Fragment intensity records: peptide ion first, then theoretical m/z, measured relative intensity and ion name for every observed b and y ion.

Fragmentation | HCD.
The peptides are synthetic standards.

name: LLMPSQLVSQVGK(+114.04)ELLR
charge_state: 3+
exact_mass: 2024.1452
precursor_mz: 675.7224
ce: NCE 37
mz: [175.119,227.175,288.203,358.216,386.737,401.287,415.248,464.782,530.330,572.328,772.468,829.489,834.476,899.996,928.557,1056.616,1143.648,1242.716,1355.801,1570.891]
intensity: [15,85,7,3,2,11,3,2,20,4,11,90,7,5,42,25,100,48,20,6]
ion: ["y1","b2","y2","b3","y5(2+)","y3","y6(2+)","y7(2+)","y4","y9(2+)","y5","y6","y14(2+)","y15(2+)","y7","y8","y9","y10","y11","y13"]

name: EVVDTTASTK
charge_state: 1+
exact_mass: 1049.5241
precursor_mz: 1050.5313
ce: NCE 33
mz: [147.113,229.118,248.160,328.187,335.193,406.230,443.214,507.277,544.261,608.325,645.309,716.346,723.352,803.378,822.420,921.489]
intensity: [13,42,20,14,72,76,30,70,24,100,15,14,61,5,49,4]
ion: ["y1","b2","y2","b3","y3","y4","b4","y5","b5","y6","b6","b7","y7","b8","y8","y9"]

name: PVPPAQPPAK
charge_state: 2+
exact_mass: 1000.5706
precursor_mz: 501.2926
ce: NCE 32
mz: [147.113,197.128,354.706,403.232,412.255,540.314,611.351,708.404,805.457]
intensity: [5,11,23,100,16,1,4,26,33]
ion: ["y1","b2","y7(2+)","y8(2+)","y4","y5","y6","y7","y8"]

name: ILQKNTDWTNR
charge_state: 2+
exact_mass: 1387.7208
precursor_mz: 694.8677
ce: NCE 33
mz: [175.119,227.175,289.162,355.234,390.210,483.329,517.754,576.289,581.784,597.372,638.326,691.316,792.363,813.446,906.406,1034.501,1162.560,1275.644]
intensity: [11,22,6,11,15,2,16,64,15,3,20,22,38,3,100,69,31,2]
ion: ["y1","b2","y2","b3","y3","b4","y8(2+)","y4","y9(2+)","b5","y10(2+)","y5","y6","b7","y7","y8","y9","y10"]

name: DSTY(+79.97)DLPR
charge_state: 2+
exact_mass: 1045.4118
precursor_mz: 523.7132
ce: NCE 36
mz: [175.119,203.066,272.172,385.256,422.684,466.200,500.283,547.144,743.312,844.360]
intensity: [36,12,100,74,25,3,64,3,88,42]
ion: ["y1","b2","y2","y3","y6(2+)","y7(2+)","y4","b4","y5","y6"]

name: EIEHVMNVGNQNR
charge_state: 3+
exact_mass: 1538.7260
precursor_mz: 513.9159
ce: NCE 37
mz: [175.119,289.162,417.220,427.197,509.235,531.263,588.285,608.304,687.353,739.344,801.396,853.387,932.437,1031.505]
intensity: [13,9,15,2,15,32,100,16,11,8,8,12,5,3]
ion: ["y1","y2","y3","b7(2+)","b4","y4","y5","b5","y6","b6","y7","b7","y8","y9"]